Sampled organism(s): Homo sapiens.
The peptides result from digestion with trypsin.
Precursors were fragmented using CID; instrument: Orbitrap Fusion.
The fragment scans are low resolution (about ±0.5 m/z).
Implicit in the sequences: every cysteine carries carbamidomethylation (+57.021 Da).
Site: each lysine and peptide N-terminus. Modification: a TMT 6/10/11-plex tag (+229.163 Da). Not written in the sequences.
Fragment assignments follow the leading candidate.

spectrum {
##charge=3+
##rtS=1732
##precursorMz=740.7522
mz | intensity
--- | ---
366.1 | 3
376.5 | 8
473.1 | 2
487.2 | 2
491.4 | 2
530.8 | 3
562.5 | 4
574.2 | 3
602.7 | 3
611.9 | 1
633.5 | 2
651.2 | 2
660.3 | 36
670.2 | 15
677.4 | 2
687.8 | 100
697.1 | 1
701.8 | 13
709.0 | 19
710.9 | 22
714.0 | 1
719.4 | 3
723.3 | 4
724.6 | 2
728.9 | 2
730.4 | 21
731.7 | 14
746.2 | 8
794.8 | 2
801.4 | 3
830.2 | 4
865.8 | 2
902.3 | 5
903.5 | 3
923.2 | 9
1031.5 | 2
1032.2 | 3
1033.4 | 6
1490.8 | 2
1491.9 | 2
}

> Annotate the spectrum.
y5++ at 366.1, y1 at 376.5, y3 at 562.5, b8++ at 574.2, b9++ at 602.7, y4 at 633.5, y12++ or b10++ at 660.3, b11-H2O++ or b11-NH3++ at 701.8, y5 at 730.4, b12++ at 746.2, y6 at 801.4, b14++ at 830.2, b15++ at 865.8, b16++ at 923.2, b12 at 1490.8, b12 isotope at 1491.9

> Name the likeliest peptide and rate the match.
LKGSGASSGDTAPAADK
How sure: 99%

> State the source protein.
Alpha-1,2-mannosyltransferase ALG9 (ALG9, Q9H6U8), residues 10 to 26.